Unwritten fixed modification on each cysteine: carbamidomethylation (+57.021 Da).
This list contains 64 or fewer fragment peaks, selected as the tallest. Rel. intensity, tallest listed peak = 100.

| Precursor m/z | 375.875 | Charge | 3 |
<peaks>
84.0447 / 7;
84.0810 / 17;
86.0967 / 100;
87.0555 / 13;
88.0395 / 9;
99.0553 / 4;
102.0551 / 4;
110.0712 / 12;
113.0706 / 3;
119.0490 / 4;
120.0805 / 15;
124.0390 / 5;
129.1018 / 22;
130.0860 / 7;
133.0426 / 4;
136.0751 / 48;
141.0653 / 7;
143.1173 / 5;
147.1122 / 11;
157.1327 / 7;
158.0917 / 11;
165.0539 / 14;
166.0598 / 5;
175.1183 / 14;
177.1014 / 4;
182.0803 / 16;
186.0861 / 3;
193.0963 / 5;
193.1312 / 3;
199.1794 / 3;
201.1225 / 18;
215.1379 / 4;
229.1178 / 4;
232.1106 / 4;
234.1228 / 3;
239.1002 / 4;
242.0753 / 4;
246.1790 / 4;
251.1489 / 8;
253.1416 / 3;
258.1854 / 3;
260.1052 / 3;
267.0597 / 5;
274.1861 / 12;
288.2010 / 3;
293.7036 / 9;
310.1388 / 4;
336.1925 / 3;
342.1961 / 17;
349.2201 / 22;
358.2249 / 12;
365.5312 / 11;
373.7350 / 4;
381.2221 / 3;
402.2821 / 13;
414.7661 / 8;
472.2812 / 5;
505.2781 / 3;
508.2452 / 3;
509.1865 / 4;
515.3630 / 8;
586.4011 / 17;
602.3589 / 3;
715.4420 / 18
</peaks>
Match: ALHDALCVVK (prob. 90%)
Modified residues: only the fixed ones
Formula: C49H84N14O14S
Backbone bonds with an ion: 4 of 9
Source protein: T-complex protein 1 subunit alpha (PTTT1_LOCUS53439, A0A8J9X7J5)
Protein's organism: Phaeodactylum tricornutum
Neutral mass: 1124.603 Da
Residues the ladder does not order: A1-A5, C7-V8
Matched peaks:
<peaks>
84.0447 / 7 = ?;
84.0810 / 17 = Imm-K-NH3;
86.0967 / 100 = Imm-L/I;
87.0555 / 13 = ?;
88.0395 / 9 = Imm-D;
99.0553 / 4 = ?;
102.0551 / 4 = ?;
110.0712 / 12 = Imm-H;
113.0706 / 3 = ?;
119.0490 / 4 = ?;
120.0805 / 15 = ?;
124.0390 / 5 = ?;
129.1018 / 22 = y1-H2O;
130.0860 / 7 = y1-NH3;
133.0426 / 4 = Imm-C(cam);
136.0751 / 48 = ?;
141.0653 / 7 = ?;
143.1173 / 5 = ?;
147.1122 / 11 = y1;
157.1327 / 7 = a2;
158.0917 / 11 = ?;
165.0539 / 14 = ?;
166.0598 / 5 = ?;
175.1183 / 14 = ?;
177.1014 / 4 = ?;
182.0803 / 16 = ?;
186.0861 / 3 = ?;
193.0963 / 5 = ?;
193.1312 / 3 = ?;
199.1794 / 3 = ?;
201.1225 / 18 = ?;
215.1379 / 4 = ?;
229.1178 / 4 = ?;
232.1106 / 4 = ?;
234.1228 / 3 = ?;
239.1002 / 4 = ?;
242.0753 / 4 = ?;
246.1790 / 4 = y2;
251.1489 / 8 = ?;
253.1416 / 3 = y4++;
258.1854 / 3 = ?;
260.1052 / 3 = ?;
267.0597 / 5 = ?;
274.1861 / 12 = ?;
288.2010 / 3 = ?;
293.7036 / 9 = ?;
310.1388 / 4 = ?;
336.1925 / 3 = ?;
342.1961 / 17 = ?;
349.2201 / 22 = ?;
358.2249 / 12 = ?;
365.5312 / 11 = ?;
373.7350 / 4 = ?;
381.2221 / 3 = ?;
402.2821 / 13 = ?;
414.7661 / 8 = ?;
472.2812 / 5 = ?;
505.2781 / 3 = y4;
508.2452 / 3 = b5;
509.1865 / 4 = ?;
515.3630 / 8 = ?;
586.4011 / 17 = ?;
602.3589 / 3 = ?;
715.4420 / 18 = ?
</peaks>

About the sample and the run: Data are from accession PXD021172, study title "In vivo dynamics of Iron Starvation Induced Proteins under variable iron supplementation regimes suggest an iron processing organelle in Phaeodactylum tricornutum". The biological source of the sample is Phaeodactylum tricornutum. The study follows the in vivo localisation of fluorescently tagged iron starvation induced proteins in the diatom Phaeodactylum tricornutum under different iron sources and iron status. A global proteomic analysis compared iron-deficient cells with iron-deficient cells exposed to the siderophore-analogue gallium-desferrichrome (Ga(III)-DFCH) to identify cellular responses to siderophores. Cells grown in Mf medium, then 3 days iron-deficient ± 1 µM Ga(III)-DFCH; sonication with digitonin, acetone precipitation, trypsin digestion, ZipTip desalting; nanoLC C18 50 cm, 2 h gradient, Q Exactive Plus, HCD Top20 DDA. Digestion was done with trypsin. Source instrument: Q Exactive Plus.